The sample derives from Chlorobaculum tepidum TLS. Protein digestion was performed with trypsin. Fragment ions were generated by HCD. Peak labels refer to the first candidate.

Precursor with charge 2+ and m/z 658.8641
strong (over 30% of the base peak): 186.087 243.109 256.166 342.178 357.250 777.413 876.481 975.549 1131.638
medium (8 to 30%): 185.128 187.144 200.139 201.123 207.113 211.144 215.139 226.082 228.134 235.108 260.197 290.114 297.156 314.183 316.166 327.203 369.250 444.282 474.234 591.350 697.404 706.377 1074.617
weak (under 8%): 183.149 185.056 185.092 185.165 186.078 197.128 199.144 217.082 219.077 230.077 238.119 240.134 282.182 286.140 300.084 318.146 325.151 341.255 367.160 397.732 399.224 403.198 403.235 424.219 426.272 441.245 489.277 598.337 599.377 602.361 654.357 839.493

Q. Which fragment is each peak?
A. [(260.20, "y2 +LK"), (357.25, "y3 +P"), (444.28, "y4 +S"), (591.35, "y5 +F"), (706.38, "y6 +D"), (777.41, "y7 +A"), (876.48, "y8 +V"), (975.55, "y9 +V"), (1074.62, "y10 +V"), (1131.64, "y11 +G"), (186.09, "b2 +NA"), (243.11, "b3 +G"), (342.18, "b4 +V"), (441.25, "b5 +V"), (426.27, "y4-H2O"), (226.08, "b3-NH3"), (325.15, "b4-NH3"), (424.22, "b5-NH3"), (314.18, "a4"), (183.15, "internal PL-CO"), (185.09, "internal SP"), (199.14, "internal VV"), (207.11, "internal FS-CO"), (211.14, "internal PL"), (228.13, "internal AGV"), (235.11, "internal FS"), (256.17, "internal GVV"), (286.14, "internal VAD"), (327.20, "internal AGVV"), (369.25, "internal VVVA")]

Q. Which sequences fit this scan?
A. NAGVVVADFSPLK
How sure: almost certain, 99%
Probably co-isolated: VTHLFVPM[Oxidation]ASGAM[Oxidation]ISGIGR, 3+, precursor 659.34. Ions: b2 201.12, y5 489.28, b5 598.34, y6 602.36, b6 697.40